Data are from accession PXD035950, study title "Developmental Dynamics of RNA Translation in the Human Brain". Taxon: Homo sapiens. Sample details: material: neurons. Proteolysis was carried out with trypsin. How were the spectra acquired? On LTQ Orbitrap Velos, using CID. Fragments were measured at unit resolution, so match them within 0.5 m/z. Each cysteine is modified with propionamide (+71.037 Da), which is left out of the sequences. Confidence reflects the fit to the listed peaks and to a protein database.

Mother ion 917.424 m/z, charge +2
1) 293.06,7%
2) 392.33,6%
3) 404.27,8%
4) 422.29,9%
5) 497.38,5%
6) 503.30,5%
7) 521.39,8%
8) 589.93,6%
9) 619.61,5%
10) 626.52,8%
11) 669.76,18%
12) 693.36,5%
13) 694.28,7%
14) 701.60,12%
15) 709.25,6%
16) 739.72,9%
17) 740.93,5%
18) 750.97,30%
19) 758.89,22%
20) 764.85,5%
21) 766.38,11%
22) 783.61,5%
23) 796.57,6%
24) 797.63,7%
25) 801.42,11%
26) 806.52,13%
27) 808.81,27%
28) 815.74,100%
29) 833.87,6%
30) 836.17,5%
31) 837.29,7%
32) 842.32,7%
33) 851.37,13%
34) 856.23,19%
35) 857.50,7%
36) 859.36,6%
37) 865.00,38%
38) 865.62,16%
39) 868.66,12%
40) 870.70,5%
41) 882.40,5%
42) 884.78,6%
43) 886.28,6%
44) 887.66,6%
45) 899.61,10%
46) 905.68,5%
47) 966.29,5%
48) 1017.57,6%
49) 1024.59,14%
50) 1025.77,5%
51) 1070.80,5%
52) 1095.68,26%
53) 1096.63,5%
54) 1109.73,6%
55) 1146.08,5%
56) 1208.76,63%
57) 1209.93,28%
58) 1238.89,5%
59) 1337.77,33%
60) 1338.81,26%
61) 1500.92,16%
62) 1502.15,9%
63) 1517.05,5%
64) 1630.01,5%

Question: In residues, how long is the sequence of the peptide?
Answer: 16 amino acid residues.

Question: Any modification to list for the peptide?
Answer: No, nothing to report.

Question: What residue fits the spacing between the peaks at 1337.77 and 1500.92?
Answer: gap=163.15; residue=tyrosine (Y); residue mass=163.06

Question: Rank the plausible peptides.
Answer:
  VDIDDHTDLAIEYEVS (99%)

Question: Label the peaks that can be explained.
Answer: y(4) (497.38), y(5) (626.52), b(12)²⁺ (669.76), b(13)²⁺ (750.97), b(7) (796.57), b(14)-H2O²⁺ (806.52), b(14)²⁺ (815.74), b(15)-H2O²⁺ (856.23), b(15)²⁺ (865.00), y(8)-H2O (905.68), b(9) (1024.59), b(9) isotope (1025.77), b(10) (1095.68), b(10) isotope (1096.63), b(11) (1208.76), b(11) isotope (1209.93), b(12) (1337.77), b(12) isotope (1338.81), b(13) (1500.92), b(14) (1630.01)

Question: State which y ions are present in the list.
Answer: y4 and y5.